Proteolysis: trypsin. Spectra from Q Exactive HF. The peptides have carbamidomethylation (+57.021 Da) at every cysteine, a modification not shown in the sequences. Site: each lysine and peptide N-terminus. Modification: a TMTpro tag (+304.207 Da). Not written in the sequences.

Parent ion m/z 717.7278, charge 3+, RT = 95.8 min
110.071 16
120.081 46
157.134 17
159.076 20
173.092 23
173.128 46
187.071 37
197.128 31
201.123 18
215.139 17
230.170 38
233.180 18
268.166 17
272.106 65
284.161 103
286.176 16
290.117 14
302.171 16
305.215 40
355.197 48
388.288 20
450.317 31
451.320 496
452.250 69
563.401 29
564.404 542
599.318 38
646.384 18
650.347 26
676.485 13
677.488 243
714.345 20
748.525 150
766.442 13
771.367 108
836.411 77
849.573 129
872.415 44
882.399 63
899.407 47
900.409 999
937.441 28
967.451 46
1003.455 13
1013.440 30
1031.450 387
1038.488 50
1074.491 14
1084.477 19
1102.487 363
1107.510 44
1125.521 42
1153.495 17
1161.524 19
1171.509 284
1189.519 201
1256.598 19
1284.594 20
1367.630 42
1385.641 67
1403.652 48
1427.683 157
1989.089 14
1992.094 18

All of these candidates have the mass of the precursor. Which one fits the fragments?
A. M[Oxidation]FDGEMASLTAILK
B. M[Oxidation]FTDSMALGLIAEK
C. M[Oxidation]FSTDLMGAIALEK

M[Oxidation]FDGEMASLTAILK (A). Matching the b and y ions to the spectrum gives 14 for A, 3 for B and 3 for C.

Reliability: 0.99
Annotated peaks: 451.320 y1 | 564.404 y2 | 677.488 y3 | 748.525 y4 | 849.573 y5 | 452.250 b1 | 599.318 b2 | 714.345 b3 | 771.367 b4 | 900.409 b5 | 1031.450 b6 | 1102.487 b7 | 1189.519 b8 | 1403.652 b10 | 650.347 b3-CH4SO | 836.411 b5-CH4SO | 882.399 b5-H2O | 967.451 b6-CH4SO | 1013.440 b6-H2O | 1038.488 b7-CH4SO | 1084.477 b7-H2O | 1125.521 b8-CH4SO | 1171.509 b8-H2O | 1284.594 b9-H2O | 1385.641 b10-H2O | 872.415 a5 | 1003.455 a6 | 1074.491 a7 | 1161.524 a8 | 159.076 int AS | 173.092 int TA | 173.128 int SL-CO | 187.071 int GE | 197.128 int LT-H2O | 201.123 int SL | 215.139 int LT | 268.166 int LTA-H2O | 272.106 int MAS-H2O | 284.161 int SLT-H2O | 286.176 int LTA | 290.117 int MAS | 302.171 int SLT | 120.081 Imm-F | 305.215 cleaved tag